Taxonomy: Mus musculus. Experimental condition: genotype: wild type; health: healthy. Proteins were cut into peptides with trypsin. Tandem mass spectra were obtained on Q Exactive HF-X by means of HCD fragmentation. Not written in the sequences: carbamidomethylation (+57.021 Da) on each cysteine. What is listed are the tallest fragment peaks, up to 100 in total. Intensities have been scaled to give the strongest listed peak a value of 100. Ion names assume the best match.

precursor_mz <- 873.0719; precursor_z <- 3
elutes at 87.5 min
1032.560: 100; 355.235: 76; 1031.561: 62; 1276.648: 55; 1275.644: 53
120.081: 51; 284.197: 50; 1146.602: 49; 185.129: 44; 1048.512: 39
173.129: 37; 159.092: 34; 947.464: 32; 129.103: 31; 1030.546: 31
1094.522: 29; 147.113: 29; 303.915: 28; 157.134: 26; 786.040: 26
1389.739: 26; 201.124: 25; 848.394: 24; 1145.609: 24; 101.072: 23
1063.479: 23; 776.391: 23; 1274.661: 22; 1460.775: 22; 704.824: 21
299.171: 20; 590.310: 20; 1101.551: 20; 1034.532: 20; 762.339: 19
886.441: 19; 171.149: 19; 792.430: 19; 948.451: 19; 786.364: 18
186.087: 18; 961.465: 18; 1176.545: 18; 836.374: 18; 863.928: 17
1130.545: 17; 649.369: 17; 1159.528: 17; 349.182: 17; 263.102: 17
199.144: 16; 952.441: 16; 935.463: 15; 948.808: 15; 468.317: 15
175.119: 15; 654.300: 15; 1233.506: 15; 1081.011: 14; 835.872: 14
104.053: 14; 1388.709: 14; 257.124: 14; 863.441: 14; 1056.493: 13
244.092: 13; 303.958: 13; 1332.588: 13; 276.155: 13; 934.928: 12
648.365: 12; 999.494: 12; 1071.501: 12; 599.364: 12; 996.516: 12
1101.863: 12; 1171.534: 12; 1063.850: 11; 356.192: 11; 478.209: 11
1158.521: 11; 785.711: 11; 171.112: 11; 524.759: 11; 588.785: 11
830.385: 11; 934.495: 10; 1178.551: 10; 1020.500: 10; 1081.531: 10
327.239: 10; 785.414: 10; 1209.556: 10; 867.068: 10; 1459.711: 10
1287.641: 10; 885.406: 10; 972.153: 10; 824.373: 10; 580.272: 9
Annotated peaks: [(147.113, "y1 +K"), (276.155, "y2 +E"), (590.310, "y5 +GKE"), (776.391, "y6 +W"), (961.465, "y8 +GQ"), (1048.512, "y9 +S"), (524.759, "y9++"), (1176.545, "y10 +Q"), (588.785, "y10++"), (654.300, "y11++ +M"), (704.824, "y12++ +T"), (762.339, "y13++ +N(deam)"), (835.872, "y14++ +F"), (885.406, "y15++ +V"), (934.928, "y16++ +V"), (1056.493, "y18++ +DK"), (263.102, "b2 +FD"), (848.394, "b7"), (947.464, "b8 +V"), (1094.522, "b9 +F"), (1209.556, "b10 +N(deam)"), (1171.534, "b20++"), (129.103, "y1-H2O"), (886.441, "y7-H2O"), (1159.528, "y10-NH3"), (580.272, "y10-NH3++"), (830.385, "b7-H2O"), (867.068, "precursor-H2O+++"), (327.239, "int. KVV"), (101.072, "imm. Q"), (104.053, "imm. M"), (120.081, "imm. F"), (159.092, "imm. W"), (836.374, "y14++ 13C")]
Assignment: FDGWDKVVFN(deam)TMQSGQWGKEEK, probability 0.99
Elemental formula: C118H169N29O37S
Intensity explained: 31%
Cleavages seen: 15 of 21
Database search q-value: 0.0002
Protein's organism: Mus musculus